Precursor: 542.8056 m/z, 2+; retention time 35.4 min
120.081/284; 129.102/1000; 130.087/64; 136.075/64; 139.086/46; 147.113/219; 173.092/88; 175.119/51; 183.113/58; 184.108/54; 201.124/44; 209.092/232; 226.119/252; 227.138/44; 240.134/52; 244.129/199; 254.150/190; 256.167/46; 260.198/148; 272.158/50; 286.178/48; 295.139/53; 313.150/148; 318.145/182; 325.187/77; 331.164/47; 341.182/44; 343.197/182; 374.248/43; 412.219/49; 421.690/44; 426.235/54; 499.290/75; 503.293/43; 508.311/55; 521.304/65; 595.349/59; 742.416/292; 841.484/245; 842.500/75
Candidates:
  DKVFSTFLK | firm, 99%
Molecular formula: C52H81N11O14 | Explained intensity: 62% | Bond coverage: 6 of 8 | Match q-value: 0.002 | From protein: Parasitophorous vacuolar protein 1 (PF3D7_1129100, Q8II72) | Taxon: Plasmodium falciparum | Residues whose order the peaks leave open: D1-K2, T6-F7
Fragment annotation:
imm. F 120.08
y1-H2O 129.10
y1-NH3 130.09
y1 147.11
b2-H2O 226.12
b2 244.13
y2 260.20
b3-H2O 325.19
b6-NH3++ 331.16
b3 343.20
y4 508.31
y5 595.35
y6 742.42
y7 841.48

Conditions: Source species: Plasmodium falciparum 3D7. Sample details: material: infected red blood cells, mid-trophozoite stage; genotype: PTP7-GFP endogenous tag; treatment: GFP-Trap pull-down of PTP7-GFP; time: mid-trophozoite stage; medium: RPMI 1640 with human serum and AlbuMAX II, human red blood cells; extract: co-immunoprecipitation eluate (GFP-Trap). Digestion of the proteins employed trypsin. Instrument = Q Exactive HF.